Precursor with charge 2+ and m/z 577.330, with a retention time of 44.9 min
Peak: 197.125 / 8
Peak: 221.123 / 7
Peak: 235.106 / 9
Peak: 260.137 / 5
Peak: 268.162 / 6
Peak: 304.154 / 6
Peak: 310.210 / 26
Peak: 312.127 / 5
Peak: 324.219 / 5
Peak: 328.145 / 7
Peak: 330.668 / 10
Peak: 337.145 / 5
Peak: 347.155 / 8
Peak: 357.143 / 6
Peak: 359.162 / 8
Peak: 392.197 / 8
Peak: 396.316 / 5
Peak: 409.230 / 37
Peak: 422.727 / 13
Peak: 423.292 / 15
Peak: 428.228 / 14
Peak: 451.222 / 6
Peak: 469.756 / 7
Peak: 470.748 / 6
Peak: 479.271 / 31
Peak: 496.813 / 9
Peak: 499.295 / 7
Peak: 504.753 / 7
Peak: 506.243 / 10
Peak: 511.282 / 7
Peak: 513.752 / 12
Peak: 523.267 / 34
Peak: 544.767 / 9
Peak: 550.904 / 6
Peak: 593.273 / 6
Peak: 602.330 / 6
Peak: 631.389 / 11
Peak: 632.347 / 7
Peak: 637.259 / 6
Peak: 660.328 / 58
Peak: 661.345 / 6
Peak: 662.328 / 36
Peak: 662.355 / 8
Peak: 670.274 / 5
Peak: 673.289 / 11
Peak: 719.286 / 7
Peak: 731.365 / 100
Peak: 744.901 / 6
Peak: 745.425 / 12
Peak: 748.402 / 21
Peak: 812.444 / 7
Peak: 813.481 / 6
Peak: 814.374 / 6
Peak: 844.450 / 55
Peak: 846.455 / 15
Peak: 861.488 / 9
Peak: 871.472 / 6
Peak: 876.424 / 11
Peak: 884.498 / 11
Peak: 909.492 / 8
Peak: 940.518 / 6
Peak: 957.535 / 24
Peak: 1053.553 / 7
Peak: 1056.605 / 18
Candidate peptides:
- VPAHQVLFSR [0.75]
- none of these [0.25]
Labelled peaks: 197.13 [b(2)]; 268.16 [b(3)]; 392.20 [y(3)-NH3]; 470.75 [y(8)-NH3++]; 479.27 [y(8)++]; 632.35 [b(6)]; 745.43 [b(7)]; 940.52 [y(8)-NH3]; 957.54 [y(8)]

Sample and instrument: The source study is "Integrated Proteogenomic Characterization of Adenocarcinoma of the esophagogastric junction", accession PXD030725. Sample origin: Homo sapiens. Proteins were proteolysed with trypsin. For these measurements the instrument was autoflex.